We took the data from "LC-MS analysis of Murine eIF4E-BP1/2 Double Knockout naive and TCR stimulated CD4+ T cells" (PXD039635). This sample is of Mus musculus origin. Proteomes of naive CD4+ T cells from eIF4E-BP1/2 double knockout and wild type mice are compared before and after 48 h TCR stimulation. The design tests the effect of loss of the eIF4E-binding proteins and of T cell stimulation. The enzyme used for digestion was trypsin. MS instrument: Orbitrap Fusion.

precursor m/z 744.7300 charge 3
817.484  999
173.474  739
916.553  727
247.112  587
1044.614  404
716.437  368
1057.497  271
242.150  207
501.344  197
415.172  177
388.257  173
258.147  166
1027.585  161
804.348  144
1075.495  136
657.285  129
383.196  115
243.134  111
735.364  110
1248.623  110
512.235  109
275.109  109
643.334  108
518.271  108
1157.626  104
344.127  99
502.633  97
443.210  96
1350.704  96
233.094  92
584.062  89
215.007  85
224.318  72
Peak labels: [(242.150, "internal LQ"), (243.134, "internal LE"), (247.112, "a(2)"), (258.147, "y(2)-NH3"), (275.109, "b(2)"), (344.127, "b(3)-H2O"), (388.257, "y(3)"), (415.172, "b(4)-H2O"), (501.344, "y(4)"), (716.437, "y(6)"), (804.348, "b(7)"), (817.484, "y(7)"), (916.553, "y(8)"), (1027.585, "y(9)-NH3"), (1044.614, "y(9)"), (1057.497, "b(10)-H2O"), (1075.495, "b(10)")]
Interpretation: C[Carboxymethyl]LSALEELGTLQVTSQILQK (good, 90%)
Modifications: carboxymethylation on C1; Elemental formula: C96H166N24O34S; Monoisotopic mass: 2231.1719 Da; Precursor error: -1.7 ppm; Backbone bonds with an ion: 9 of 19; From protein: Hepatoma-derived growth factor-related protein 2 (Hdgfl2, Q3UMU9); Protein's organism: Mus musculus; Observed mass: 2231.168 Da